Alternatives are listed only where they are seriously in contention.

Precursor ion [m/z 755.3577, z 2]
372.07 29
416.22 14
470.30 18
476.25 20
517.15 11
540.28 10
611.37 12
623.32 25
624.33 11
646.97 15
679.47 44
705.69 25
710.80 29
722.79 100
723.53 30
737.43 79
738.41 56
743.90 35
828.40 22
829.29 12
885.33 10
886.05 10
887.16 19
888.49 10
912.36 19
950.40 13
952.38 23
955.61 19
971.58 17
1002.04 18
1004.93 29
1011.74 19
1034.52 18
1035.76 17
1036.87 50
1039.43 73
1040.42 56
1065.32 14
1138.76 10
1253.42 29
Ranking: {"(+26.02)-TEDVSSEIFDVSR": "75%", "something unlisted": "25%"}
What each peak is:
  372.07 b3
  476.25 y4
  540.28 b5-H2O
  623.32 y5
  624.33 y5 13C
  887.16 b8
  952.38 y8
  1034.52 b9
  1039.43 y9
  1040.42 y9 13C
  1253.42 y11

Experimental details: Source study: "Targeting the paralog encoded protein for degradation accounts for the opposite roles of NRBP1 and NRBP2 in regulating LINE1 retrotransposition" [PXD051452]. Organism(s): Homo sapiens. The sample: strain: MCF-7; material: cells; extract: immunoprecipitate, in-gel trypsin digest. Proteolytic enzyme: trypsin. MS2 resolution: low (0.5 m/z tolerance).